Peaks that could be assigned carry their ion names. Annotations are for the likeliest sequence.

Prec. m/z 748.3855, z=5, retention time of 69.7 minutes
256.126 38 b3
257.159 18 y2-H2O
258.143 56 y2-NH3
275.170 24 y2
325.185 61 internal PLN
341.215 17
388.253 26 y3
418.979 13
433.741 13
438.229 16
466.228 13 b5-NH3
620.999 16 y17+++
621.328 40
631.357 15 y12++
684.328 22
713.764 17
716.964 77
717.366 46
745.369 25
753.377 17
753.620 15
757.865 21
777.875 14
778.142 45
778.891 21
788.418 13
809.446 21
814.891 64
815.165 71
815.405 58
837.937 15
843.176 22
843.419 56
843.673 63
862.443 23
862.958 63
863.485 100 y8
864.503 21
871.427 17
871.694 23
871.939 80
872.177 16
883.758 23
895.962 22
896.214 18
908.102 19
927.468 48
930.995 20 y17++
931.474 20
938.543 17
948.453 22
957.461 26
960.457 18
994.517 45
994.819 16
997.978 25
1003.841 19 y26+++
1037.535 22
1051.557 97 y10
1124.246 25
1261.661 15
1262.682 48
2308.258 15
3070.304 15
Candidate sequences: {"TGPLNFVTC[Carbamidomethyl]MRETLEKHYGNKPIGMGGTFIIQK": "fairly confident, 90%"}
Modified residues: carbamidomethylation on C9
Elemental formula: C166H265N45O47S3
Theoretical neutral mass: 3736.8892 Da
Precursor mass error: +0.5 ppm
Backbone bonds with an ion: 8 of 32
Measured neutral mass: 3736.891 Da

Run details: Taxon: Homo sapiens. Urine proteins processed on an MStern blot membrane plate, digested, analysed by LC-MS/MS on a Q Exactive with a 75 min gradient in DDA mode, 4 ul injection. Experimental condition: material: urine; method: MStern blot, Q Exactive, 75 min gradient, DDA. Digestion of the proteins employed trypsin. MS/MS fragmentation: HCD.